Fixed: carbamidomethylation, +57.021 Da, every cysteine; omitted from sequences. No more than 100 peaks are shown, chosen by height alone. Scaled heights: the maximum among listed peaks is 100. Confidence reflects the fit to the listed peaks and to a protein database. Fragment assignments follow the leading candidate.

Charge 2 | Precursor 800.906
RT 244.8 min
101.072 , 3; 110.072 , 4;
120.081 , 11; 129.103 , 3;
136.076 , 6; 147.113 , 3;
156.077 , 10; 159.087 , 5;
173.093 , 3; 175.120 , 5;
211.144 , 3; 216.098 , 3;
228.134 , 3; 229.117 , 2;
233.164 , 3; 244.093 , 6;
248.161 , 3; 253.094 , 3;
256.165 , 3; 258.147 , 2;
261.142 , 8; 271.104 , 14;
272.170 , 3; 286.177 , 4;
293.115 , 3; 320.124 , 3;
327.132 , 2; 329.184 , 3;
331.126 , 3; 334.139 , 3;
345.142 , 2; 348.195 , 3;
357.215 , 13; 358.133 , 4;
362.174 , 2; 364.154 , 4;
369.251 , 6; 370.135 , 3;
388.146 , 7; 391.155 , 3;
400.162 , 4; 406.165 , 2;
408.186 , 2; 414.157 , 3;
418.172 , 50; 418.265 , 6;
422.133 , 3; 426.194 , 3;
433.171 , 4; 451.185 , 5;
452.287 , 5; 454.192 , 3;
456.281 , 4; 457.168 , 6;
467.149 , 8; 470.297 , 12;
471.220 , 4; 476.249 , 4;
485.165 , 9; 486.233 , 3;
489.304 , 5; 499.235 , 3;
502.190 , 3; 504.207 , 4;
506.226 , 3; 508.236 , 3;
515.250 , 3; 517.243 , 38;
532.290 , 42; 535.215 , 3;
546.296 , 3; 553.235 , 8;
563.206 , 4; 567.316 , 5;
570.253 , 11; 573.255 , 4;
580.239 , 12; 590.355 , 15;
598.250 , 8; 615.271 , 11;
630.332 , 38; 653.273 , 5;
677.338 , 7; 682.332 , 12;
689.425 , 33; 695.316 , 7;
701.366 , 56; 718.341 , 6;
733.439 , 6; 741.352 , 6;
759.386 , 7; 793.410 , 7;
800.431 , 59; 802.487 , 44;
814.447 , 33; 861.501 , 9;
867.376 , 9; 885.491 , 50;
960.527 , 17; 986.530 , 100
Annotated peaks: y1 +H = 156.077, y2 +D = 271.104, y3 +F = 418.172, y4 +V = 517.243, y5 +L = 630.332, y6 +A = 701.366, y7 +I = 814.447, y8 +A = 885.491, y9 +T = 986.530, b4 = 388.146, b5 +N = 502.190, b6 +L = 615.271, y2-H2O = 253.094, y3-H2O = 400.162, y4-H2O = 499.235, b4-H2O = 370.135, b5-NH3 = 485.165, b6-NH3 = 598.250, TA internal = 173.093, SQ internal = 216.098, NL internal = 228.134, QD internal = 244.093, AIA internal = 256.165, LTA internal = 286.177, NLT internal = 329.184, SQD internal = 331.126, TAIA internal = 357.215, VFD internal = 362.174, AIAL internal = 369.251, QDNL internal = 471.220, imm(Q) = 101.072, imm(H) = 110.072, imm(F) = 120.081
Rank 1: GSQDNLTAIALVFDH, 99%
Share of listed intensity explained: 50%
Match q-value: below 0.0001
Order taken from the database: G1-D4

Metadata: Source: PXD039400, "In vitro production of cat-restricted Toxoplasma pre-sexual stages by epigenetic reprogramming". Species in the dataset: Homo sapiens and Toxoplasma gondii RH. Experimental condition: strain: RH AP2XII-1 mAID / AP2XI-2 mAID; material: infected human foreskin fibroblast cells; genotype: AP2XII-1 and AP2XI-2 conditional double knockdown (auxin-inducible degron); treatment: indole-3-acetic acid (AP2 depletion); time: 48 h; medium: DMEM with 10% fetal bovine serum. Digestion enzyme: trypsin. The data come from Q Exactive HF.